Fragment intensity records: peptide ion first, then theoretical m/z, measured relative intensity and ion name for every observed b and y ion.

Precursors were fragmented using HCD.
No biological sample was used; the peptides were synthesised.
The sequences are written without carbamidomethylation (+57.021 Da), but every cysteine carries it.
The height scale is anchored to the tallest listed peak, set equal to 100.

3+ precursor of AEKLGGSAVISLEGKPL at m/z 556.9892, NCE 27
132.102 : 7 y1
201.087 : 7 b2
229.155 : 89 y2
272.160 : 1 y5²⁺
322.174 : 1 b7²⁺
328.703 : 13 y6²⁺
329.182 : 3 b3
357.250 : 7 y3
357.693 : 17 b8²⁺
372.219 : 9 y7²⁺
407.227 : 26 b9²⁺
414.271 : 53 y4
428.761 : 17 y8²⁺
442.266 : 7 b4
463.769 : 10 b10²⁺
499.287 : 5 b5
507.285 : 18 b11²⁺
543.314 : 77 y5
557.329 : 59 y11²⁺
563.827 : 1 b12²⁺
643.341 : 7 b7
656.398 : 41 y6
714.378 : 65 b8
720.906 : 5 b15²⁺
734.940 : 1 y15²⁺
743.430 : 90 y7
769.433 : 3 b16²⁺
813.446 : 100 b9
856.514 : 25 y8
926.531 : 17 b10
955.582 : 2 y9
1013.563 : 10 b11
1126.647 : 2 b12
1255.689 : 3 b13
1312.711 : 2 b14

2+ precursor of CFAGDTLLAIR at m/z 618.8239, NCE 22
175.119 : 10 y1
288.203 : 10 y2
308.106 : 62 b2
359.240 : 18 y3
379.143 : 46 b3
436.165 : 5 b4
465.274 : 1 y9²⁺
472.324 : 12 y4
538.809 : 3 y10²⁺
551.192 : 9 b5
585.408 : 10 y5
652.240 : 2 b6
686.456 : 17 y6
801.483 : 12 y7
858.504 : 63 y8
878.408 : 4 b8
929.541 : 100 y9
949.445 : 3 b9
1062.529 : 3 b10
1076.610 : 4 y10

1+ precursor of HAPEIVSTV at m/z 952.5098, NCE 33
209.103 : 100 b2
219.134 : 4 y2
306.166 : 4 y3
435.199 : 29 b4
518.318 : 3 y5
548.283 : 37 b5
647.351 : 32 b6
647.361 : 32 y6
734.383 : 9 b7
744.414 : 31 y7
815.451 : 4 y8
835.431 : 5 b8

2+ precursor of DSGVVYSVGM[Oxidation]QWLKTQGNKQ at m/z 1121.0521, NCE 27
147.076 : 4 y1
260.088 : 21 b3
275.171 : 29 y2
359.156 : 100 b4
446.236 : 35 y4
458.225 : 63 b5
574.294 : 13 y5
621.288 : 32 b6
675.342 : 72 y6
708.320 : 25 b7
717.862 : 16 y12²⁺
767.396 : 7 y13²⁺
803.437 : 67 y7
807.388 : 16 b8
810.912 : 34 y14²⁺
864.410 : 7 b9
892.443 : 71 y15²⁺
916.521 : 35 y8
941.978 : 63 y16²⁺
983.970 : 9 b18²⁺
991.512 : 10 y17²⁺
1020.023 : 10 y18²⁺
1048.017 : 18 b19²⁺
1063.539 : 45 y19²⁺
1102.600 : 30 y9
1139.504 : 14 b11
1230.659 : 15 y10
1325.583 : 17 b12
1377.694 : 17 y11
1434.716 : 98 y12
1438.667 : 17 b13
1533.784 : 27 y13
1566.762 : 10 b14
1620.816 : 51 y14
1667.810 : 14 b15
1783.880 : 37 y15
1795.868 : 19 b16
1852.890 : 7 b17
1882.948 : 15 y16

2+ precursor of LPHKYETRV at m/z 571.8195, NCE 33
211.144 : 7 b2
348.203 : 8 b3
375.235 : 18 y3
398.222 : 7 y6²⁺
466.751 : 100 y7²⁺
504.278 : 7 y4
515.277 : 57 y8²⁺
667.341 : 67 y5
795.436 : 67 y6
932.495 : 40 y7
1029.548 : 4 y8